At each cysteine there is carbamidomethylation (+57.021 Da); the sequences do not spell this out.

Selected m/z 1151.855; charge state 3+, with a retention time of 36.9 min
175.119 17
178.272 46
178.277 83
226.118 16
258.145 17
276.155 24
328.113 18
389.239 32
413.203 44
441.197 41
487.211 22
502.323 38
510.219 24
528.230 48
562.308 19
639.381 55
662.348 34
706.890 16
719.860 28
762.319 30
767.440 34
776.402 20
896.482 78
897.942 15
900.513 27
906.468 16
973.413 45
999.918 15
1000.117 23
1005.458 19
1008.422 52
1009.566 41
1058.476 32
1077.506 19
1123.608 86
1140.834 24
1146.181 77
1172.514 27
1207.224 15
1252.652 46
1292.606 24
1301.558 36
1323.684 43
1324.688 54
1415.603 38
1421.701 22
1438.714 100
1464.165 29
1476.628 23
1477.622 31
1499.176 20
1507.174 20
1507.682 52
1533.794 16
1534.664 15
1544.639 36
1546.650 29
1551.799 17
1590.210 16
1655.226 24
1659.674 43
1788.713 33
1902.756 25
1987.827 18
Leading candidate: [Gln->pyro-Glu]-QDTLSSDATRNENEDENLDAENIEQHLLEK
Conf.: high, 99%
Mods: cyclisation to pyroglutamate on the N-terminus
Chemical formula: C140H221N41O61
Protein match: DNA replication licensing factor MCM7 (MCM7, P38132)
Position in protein: 30-59
Protein's organism: Saccharomyces cerevisiae
Measured neutral mass: 3452.543 Da
Order not shown by the fragments: Q1-T3, S6-R10, E29-K30
Peaks accounted for:
175.119 17 ?
178.272 46 ?
178.277 83 ?
226.118 16 ?
258.145 17 y2-H2O
276.155 24 y2
328.113 18 b3
389.239 32 y3
413.203 44 a4
441.197 41 b4
487.211 22 ?
502.323 38 y4
510.219 24 b5-H2O
528.230 48 b5
562.308 19 y9^2
639.381 55 y5
662.348 34 y11^2
706.890 16 ?
719.860 28 y12^2
762.319 30 ?
767.440 34 y6
776.402 20 y13^2
896.482 78 y7
897.942 15 y15^2
900.513 27 ?
906.468 16 ?
973.413 45 ?
999.918 15 b18-NH3^2
1000.117 23 ?
1005.458 19 ?
1008.422 52 b18^2
1009.566 41 y8
1058.476 32 b10
1077.506 19 ?
1123.608 86 y9
1140.834 24 ?
1146.181 77 prec-NH3^3
1172.514 27 b11
1207.224 15 ?
1252.652 46 y10
1292.606 24 ?
1301.558 36 b12
1323.684 43 y11
1324.688 54 y11 isotope
1415.603 38 b13
1421.701 22 y12-NH3
1438.714 100 y12
1464.165 29 ?
1476.628 23 b26^2
1477.622 31 ?
1499.176 20 ?
1507.174 20 y26^2
1507.682 52 y26^2 isotope
1533.794 16 y13-H2O
1534.664 15 ?
1544.639 36 b14
1546.650 29 ?
1551.799 17 y13
1590.210 16 ?
1655.226 24 ?
1659.674 43 b15
1788.713 33 b16
1902.756 25 b17
1987.827 18 ?

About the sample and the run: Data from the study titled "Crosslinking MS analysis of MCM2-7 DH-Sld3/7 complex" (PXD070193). Taxon: Saccharomyces cerevisiae. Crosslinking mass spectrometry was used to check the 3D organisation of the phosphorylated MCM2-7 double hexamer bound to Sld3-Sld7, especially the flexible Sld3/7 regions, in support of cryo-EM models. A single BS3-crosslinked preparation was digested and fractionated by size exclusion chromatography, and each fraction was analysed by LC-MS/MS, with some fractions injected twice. Sample details: run type: fraction series; material: purified MCM2-7 double hexamer-Sld3/Sld7 protein complex; treatment: BS3 crosslinking; dose: 5 mM BS3; extract: tryptic peptides, size exclusion enriched crosslinked peptides; fraction: SEC fraction 6. The protease used was trypsin. The instrument in this experiment was Orbitrap Fusion Lumos.